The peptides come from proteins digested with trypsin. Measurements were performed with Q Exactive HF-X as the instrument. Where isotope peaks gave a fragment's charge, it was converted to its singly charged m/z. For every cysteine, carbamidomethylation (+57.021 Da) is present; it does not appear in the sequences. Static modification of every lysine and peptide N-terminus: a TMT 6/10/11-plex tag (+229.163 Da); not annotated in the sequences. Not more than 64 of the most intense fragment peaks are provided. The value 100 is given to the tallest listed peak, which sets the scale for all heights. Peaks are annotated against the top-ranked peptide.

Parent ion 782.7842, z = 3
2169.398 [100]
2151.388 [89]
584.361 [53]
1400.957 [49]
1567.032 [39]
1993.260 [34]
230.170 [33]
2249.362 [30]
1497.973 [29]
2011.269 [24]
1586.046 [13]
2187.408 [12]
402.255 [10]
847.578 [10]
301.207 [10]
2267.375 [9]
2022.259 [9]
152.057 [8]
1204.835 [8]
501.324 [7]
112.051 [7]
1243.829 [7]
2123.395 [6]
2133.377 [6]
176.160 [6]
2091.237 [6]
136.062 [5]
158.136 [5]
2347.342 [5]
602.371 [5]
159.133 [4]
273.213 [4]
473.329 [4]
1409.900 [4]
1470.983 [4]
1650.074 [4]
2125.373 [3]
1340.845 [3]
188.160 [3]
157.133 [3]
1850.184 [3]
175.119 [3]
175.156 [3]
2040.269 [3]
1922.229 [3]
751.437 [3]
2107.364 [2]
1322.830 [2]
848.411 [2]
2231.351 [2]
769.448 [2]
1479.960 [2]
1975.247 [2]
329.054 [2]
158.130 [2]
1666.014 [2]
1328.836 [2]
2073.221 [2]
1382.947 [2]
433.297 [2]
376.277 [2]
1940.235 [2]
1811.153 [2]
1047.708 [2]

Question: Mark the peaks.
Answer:
584.36: b4-H3PO4
1400.96: y7
1567.03: y9-H3PO4
230.17: whole tag
402.26: b2
847.58: y4
301.21: b1
1204.84: y5
501.32: b3
273.21: a1
473.33: a3
848.41: b6-H3PO4
433.30: y2
376.28: y1

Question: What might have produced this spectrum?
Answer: ATVT[Phospho]PS[Phospho]PVKGKGK 0.99

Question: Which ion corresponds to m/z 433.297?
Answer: Assignment for m/z 433.297: y2, i.e. the last 2 residues (GK), charge 1+.

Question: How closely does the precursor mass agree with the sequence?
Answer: Computed m/z 782.7838, giving +0.5 ppm error.

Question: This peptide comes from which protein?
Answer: Nuclear ubiquitous casein and cyclin-dependent kinase substrate 1 (NUCKS1, Q9H1E3), residues 176 to 188.